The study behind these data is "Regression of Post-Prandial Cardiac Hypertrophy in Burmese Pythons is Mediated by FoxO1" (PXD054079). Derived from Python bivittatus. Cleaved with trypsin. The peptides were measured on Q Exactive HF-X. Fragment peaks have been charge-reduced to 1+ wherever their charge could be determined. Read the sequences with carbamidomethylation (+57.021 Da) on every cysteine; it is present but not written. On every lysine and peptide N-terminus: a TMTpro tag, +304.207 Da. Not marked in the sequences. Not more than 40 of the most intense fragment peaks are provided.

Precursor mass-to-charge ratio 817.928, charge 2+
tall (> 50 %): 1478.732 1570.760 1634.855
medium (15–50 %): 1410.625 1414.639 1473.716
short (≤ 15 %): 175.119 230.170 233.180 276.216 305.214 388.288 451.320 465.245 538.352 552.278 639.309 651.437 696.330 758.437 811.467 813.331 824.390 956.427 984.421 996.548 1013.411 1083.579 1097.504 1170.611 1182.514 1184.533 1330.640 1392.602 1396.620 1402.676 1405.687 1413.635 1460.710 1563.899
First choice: CSSGQCISK (0.99)
Mods: only the fixed ones
Molecular formula: C54[13C]14H117N15[15N]4O22S2
Calculated monoisotopic mass: 1633.8413 Da
Bonds covered: 8 of 8
Species: Python bivittatus
Stretches of unproven order: none
Marked peaks:
mz,ion
305.214,whole tag
451.320,y1
465.245,b1
538.352,y2
552.278,b2
639.309,b3
651.437,y3
696.330,b4
811.467,y4
824.390,b5
956.427,a6
984.421,b6
996.548,y6
1083.579,y7
1097.504,b7
1170.611,y8
1184.533,b8
1634.855,p